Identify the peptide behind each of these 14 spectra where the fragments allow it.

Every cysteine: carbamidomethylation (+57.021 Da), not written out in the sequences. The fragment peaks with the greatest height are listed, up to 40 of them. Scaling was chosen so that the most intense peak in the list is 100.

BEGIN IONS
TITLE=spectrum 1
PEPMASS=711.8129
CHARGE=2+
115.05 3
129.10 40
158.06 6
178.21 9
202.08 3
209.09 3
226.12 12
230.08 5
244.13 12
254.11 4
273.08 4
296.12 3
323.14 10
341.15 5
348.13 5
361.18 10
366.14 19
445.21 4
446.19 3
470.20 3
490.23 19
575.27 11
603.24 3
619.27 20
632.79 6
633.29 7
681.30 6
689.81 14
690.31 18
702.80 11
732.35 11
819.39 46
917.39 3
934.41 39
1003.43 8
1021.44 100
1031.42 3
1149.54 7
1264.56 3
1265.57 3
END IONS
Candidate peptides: none found

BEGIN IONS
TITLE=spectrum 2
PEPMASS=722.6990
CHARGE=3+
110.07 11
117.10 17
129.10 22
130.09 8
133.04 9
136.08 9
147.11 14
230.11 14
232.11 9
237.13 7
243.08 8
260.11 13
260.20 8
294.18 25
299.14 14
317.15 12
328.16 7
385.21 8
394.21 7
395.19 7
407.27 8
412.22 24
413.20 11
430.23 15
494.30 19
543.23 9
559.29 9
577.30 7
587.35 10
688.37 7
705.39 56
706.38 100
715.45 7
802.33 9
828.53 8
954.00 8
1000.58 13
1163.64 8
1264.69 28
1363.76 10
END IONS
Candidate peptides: {"VCNGYAHVTYGDLKNNVLK as its M+1 isotope": "probable, 95%"}
Molecular formula: C95H149N27O29S
Fragment ions: 110.07 H immonium, 129.10 y1-H2O, 130.09 y1-NH3, 133.04 C(cam) immonium, 136.08 Y immonium, 147.11 y1, 232.11 a2, 260.11 b2, 260.20 y2, 294.18 y5++, 328.16 internal-NNV, 587.35 y5, 715.45 y6, 802.33 b7, 828.53 y7, 1000.58 y9, 1163.64 y10, 1264.69 y11, 1363.76 y12

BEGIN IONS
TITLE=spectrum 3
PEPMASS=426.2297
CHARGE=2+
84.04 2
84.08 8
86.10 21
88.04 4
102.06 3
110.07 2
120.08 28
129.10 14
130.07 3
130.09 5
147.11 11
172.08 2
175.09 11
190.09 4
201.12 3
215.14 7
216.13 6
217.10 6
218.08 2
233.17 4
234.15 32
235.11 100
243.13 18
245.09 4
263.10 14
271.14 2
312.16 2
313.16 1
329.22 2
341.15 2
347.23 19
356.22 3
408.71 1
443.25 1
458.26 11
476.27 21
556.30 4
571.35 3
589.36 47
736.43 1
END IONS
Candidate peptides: {"N(deam)FLEISK": "secure, 99%"}
Molecular formula: C39H62N8O13
Error: +1.4 ppm
Fragment ions: 84.04 E-H2O immonium, 84.08 K-NH3 immonium, 86.10 L/I immonium, 88.04 a1, 102.06 E immonium, 120.08 F immonium, 129.10 y1-H2O, 130.09 y1-NH3, 147.11 y1, 201.12 internal-IS, 215.14 internal-LE-CO, 216.13 y2-H2O, 234.15 y2, 235.11 a2, 243.13 internal-LE, 245.09 b2-H2O, 263.10 b2, 329.22 y3-H2O, 347.23 y3, 356.22 internal-LEI, 443.25 internal-LEIS, 458.26 y4-H2O, 476.27 y4, 571.35 y5-H2O, 589.36 y5, 736.43 y6

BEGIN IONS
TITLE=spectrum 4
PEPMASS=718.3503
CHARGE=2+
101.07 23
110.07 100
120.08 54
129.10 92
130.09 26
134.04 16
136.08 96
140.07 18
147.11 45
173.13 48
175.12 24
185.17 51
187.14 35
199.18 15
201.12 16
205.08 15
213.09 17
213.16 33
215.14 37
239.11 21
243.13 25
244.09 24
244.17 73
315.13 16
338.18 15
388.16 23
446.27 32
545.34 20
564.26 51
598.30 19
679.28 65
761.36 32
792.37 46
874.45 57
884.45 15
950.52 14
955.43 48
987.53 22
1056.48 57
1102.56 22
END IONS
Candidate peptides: no peptide assigned

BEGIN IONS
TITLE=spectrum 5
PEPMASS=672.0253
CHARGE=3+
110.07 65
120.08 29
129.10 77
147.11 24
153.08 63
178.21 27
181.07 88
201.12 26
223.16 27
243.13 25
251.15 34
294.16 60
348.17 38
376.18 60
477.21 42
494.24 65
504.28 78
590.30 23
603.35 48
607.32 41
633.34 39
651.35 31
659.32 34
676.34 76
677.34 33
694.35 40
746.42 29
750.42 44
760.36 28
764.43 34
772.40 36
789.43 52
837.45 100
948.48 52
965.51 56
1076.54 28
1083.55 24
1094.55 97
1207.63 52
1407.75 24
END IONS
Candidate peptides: {"(ac)-HLAEISLLEQSFVKNDK as its M+1 isotope": "secure, 99%"}
Molecular formula: C90H145N23O29
Fragment ions: 110.07 H immonium, 120.08 F immonium, 129.10 y1-H2O, 147.11 y1, 201.12 internal-IS, 243.13 internal-EI, 376.18 y3, 504.28 y4, 603.35 y5, 750.42 y6, 837.45 y7, 948.48 y8-NH3, 965.51 y8, 1076.54 y9-H2O, 1094.55 y9, 1207.63 y10, 1407.75 y12

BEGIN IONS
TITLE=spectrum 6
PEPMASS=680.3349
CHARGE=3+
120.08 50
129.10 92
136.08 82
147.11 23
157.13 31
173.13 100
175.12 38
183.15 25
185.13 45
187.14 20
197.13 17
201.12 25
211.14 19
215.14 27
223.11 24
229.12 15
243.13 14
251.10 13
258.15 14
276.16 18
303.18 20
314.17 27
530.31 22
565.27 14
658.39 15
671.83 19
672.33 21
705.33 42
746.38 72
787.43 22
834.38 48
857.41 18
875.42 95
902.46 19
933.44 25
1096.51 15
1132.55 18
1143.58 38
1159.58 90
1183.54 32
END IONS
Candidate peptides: unassigned

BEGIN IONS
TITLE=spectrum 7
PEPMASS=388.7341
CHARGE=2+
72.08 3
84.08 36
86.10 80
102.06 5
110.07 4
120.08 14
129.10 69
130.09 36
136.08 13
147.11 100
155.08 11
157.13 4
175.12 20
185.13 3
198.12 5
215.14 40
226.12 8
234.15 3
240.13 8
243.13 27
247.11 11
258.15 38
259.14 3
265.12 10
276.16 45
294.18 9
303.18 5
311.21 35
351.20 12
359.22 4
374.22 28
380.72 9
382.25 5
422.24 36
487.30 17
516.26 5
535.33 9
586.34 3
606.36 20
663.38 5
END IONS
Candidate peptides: {"(ac)-KAIAGFK": "probable, 90%"}
Molecular formula: C37H61N9O9
Error: -7.2 ppm
Fragment ions: 84.08 K-NH3 immonium, 86.10 L/I immonium, 120.08 F immonium, 129.10 y1-H2O, 130.09 y1-NH3, 147.11 y1, 294.18 y2, 351.20 y3, 422.24 y4, 535.33 y5, 606.36 y6

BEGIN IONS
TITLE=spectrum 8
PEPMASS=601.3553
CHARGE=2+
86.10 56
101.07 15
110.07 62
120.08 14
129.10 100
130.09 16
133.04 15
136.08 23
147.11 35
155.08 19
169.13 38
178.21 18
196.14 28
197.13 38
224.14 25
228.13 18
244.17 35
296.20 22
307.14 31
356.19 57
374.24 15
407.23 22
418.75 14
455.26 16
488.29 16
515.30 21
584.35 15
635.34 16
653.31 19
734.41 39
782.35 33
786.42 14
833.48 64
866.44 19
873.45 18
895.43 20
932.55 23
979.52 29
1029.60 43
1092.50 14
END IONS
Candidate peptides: none found

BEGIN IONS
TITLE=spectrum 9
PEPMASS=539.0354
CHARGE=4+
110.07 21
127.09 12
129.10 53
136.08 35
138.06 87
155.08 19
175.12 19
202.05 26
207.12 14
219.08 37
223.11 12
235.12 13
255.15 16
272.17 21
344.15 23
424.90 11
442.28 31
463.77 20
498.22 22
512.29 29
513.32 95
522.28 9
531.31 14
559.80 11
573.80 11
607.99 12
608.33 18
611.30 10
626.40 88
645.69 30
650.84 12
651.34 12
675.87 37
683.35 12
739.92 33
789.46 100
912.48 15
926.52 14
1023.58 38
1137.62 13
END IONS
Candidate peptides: {"AM(ox)LDDIKNVNPHYIAAVPR": "secure, 99%"}
Molecular formula: C95H153N27O28S
Error: +1.2 ppm
Fragment ions: 110.07 H immonium, 136.08 Y immonium, 155.08 b2-CH4SO, 175.12 y1, 207.12 internal-PH-CO, 219.08 b2, 235.12 internal-PH, 255.15 y2-NH3, 272.17 y2, 344.15 internal-LDD, 442.28 y4, 463.77 y8++, 498.22 b5-CH4SO, 512.29 y9++, 513.32 y5, 531.31 y14+++, 607.99 y16+++, 608.33 y16+++ 13C, 611.30 b6-CH4SO, 626.40 y6, 645.69 y17+++, 675.87 y12++, 739.92 y13++, 789.46 y7, 926.52 y8, 1023.58 y9, 1137.62 y10

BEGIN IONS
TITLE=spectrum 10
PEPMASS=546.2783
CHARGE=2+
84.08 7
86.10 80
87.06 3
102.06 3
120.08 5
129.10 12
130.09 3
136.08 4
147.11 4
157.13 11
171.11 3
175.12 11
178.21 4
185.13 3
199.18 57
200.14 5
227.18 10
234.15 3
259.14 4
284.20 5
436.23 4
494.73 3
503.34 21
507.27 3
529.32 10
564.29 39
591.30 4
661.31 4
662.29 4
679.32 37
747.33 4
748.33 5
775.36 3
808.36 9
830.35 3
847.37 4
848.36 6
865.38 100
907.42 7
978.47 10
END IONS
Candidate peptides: {"LIGEN(deam)GAFNR": "secure, 99%"}
Molecular formula: C47H74N14O16
Error: +1.2 ppm
Fragment ions: 86.10 L/I immonium, 87.06 N immonium, 102.06 E immonium, 120.08 F immonium, 171.11 internal-IG, 175.12 y1, 199.18 a2, 227.18 b2, 284.20 b3, 436.23 y3, 507.27 y4, 564.29 y5, 662.29 y6-NH3, 679.32 y6, 808.36 y7, 847.37 y8-H2O, 848.36 y8-NH3, 865.38 y8, 978.47 y9

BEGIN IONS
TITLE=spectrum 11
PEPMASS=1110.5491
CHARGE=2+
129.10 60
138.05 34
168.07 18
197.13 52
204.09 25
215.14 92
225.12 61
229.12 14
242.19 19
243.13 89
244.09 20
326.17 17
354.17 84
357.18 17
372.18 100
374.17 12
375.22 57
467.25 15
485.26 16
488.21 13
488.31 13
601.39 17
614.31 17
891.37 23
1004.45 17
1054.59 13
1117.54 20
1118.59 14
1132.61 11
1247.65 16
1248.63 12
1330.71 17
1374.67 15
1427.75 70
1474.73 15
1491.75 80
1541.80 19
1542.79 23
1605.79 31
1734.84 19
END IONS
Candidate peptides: {"EIELENPFENM(ox)GAQLLKEV as its M+1 isotope": "secure, 99%"}
Molecular formula: C97H155N23O34S
Fragment ions: 215.14 a2, 225.12 b2-H2O, 229.12 y2-H2O, 242.19 internal-LK, 243.13 b2, 244.09 internal-EN, 354.17 b3-H2O, 357.18 internal-LEN, 372.18 b3, 374.17 internal-PFE, 375.22 y3, 467.25 b4-H2O, 485.26 b4, 488.21 internal-ENPF, 488.31 y4, 601.39 y5, 614.31 b5, 1054.59 y10-CH4SO, 1118.59 y10, 1330.71 y12-CH4SO, 1427.75 y13-CH4SO, 1474.73 y13-NH3, 1491.75 y13, 1541.80 y14-CH4SO, 1542.79 y14-CH4SO 13C, 1605.79 y14, 1734.84 y15

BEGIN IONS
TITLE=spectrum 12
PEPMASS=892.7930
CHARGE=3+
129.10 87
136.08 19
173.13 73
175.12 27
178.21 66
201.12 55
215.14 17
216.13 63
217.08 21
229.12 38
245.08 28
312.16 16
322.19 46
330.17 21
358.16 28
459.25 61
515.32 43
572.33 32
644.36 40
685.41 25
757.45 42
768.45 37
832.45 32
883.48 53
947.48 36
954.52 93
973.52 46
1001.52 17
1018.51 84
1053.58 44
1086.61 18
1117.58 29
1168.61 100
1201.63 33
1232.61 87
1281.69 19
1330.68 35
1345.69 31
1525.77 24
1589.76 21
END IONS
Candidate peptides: {"SLSKVELSELDEIDVADM(ox)LLHFR as its M+1 isotope": "secure, 99%"}
Molecular formula: C117H191N29O40S
Fragment ions: 173.13 a2, 175.12 y1, 201.12 b2, 216.13 internal-SK, 217.08 internal-SE, 229.12 internal-VE, 245.08 internal-DE, 312.16 internal-ELS-H2O, 322.19 y2, 330.17 internal-ELS, 358.16 internal-ELD, 459.25 y3, 515.32 b5, 572.33 y4, 644.36 b6, 685.41 y5, 757.45 b7, 768.45 y6-CH4SO, 832.45 y6, 883.48 y7-CH4SO, 947.48 y7, 954.52 y8-CH4SO, 973.52 b9, 1018.51 y8, 1053.58 y9-CH4SO, 1086.61 b10, 1117.58 y9, 1168.61 y10-CH4SO, 1201.63 b11, 1232.61 y10, 1281.69 y11-CH4SO, 1330.68 b12, 1345.69 y11, 1525.77 y13-CH4SO, 1589.76 y13

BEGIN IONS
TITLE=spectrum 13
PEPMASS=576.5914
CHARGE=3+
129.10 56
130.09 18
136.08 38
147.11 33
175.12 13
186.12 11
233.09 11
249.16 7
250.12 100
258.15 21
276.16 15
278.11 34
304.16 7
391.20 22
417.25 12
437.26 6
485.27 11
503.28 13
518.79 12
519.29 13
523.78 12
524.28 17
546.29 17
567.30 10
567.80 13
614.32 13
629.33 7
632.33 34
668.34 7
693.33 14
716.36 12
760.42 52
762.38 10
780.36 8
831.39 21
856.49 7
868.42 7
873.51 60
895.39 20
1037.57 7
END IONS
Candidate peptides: unassigned

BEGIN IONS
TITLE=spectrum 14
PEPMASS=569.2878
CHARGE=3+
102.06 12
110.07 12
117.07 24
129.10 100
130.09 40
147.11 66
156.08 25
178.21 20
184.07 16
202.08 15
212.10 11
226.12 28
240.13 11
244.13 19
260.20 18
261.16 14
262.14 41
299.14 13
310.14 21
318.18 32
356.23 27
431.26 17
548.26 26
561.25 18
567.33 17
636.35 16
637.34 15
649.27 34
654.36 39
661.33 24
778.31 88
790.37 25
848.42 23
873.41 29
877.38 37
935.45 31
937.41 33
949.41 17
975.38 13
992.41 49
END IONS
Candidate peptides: {"KNIPNSIM(ox)EGNQTNK as its M+2 isotope": "secure, 99%"}
Molecular formula: C69H118N22O26S
Fragment ions: 102.06 E immonium, 129.10 y1-H2O, 130.09 y1-NH3, 147.11 y1, 226.12 b2-NH3, 244.13 y2-NH3, 261.16 y2, 299.14 internal-PNS, 356.23 b3, 567.33 b5, 636.35 b6-H2O, 637.34 b6-NH3, 654.36 b6, 661.33 y6, 790.37 y7, 873.41 y8-CH4SO, 937.41 y8

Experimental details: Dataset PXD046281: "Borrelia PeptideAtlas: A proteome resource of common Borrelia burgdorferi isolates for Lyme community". The sample comes from Borreliella burgdorferi. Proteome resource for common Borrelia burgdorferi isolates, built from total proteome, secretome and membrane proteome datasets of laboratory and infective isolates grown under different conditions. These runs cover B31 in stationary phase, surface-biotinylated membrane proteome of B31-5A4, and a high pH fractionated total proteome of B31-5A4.